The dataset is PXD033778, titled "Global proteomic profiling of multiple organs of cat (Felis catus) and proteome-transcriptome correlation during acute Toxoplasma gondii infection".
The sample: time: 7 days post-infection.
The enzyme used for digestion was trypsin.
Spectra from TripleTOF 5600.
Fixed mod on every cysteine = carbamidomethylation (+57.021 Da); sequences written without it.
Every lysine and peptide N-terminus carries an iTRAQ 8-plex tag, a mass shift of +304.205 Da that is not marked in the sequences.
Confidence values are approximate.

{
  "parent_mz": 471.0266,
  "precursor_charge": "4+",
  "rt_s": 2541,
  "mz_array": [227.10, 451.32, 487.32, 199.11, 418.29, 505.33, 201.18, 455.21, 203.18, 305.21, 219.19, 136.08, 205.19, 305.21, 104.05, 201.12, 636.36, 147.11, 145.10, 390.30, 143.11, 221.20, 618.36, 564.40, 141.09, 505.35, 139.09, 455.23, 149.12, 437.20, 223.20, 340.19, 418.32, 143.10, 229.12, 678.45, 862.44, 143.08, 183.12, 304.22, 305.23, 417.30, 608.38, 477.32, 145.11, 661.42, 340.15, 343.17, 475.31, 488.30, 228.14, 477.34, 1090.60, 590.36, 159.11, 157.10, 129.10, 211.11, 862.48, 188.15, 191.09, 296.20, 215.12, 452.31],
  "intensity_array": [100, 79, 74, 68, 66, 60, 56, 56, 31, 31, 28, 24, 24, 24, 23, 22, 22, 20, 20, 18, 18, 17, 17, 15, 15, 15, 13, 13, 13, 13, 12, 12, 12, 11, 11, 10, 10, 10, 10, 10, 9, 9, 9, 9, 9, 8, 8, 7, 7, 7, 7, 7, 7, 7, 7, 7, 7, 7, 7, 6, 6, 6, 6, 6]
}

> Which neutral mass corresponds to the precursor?
Neutral mass = 4 × (m/z − 1.00728) = 1880.077 Da.

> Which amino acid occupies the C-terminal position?
Residue: lysine (K).

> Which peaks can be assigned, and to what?
y1+ +K 451.32
y2+ +L 564.40
y3+ +N 678.45
b1+ +I 418.29
b2+ +S 505.33
b3+ +M 636.36
b7+ 1090.60
y3-NH3+ 661.42
b2-H2O+ 487.32
b3-H2O+ 618.36
a1+ 390.30
a2+ 477.34
a3+ 608.38
M immonium 104.05

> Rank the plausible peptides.
ISMPEIDLNLK
Confidence in the match: 0.99

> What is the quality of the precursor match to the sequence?
By calculation the m/z is 471.0298, which means an error of -6.9 ppm.

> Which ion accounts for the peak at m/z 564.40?
The peak at m/z 564.40 is the ion y2+, which here means the last 2 residues (LK), charge 1+.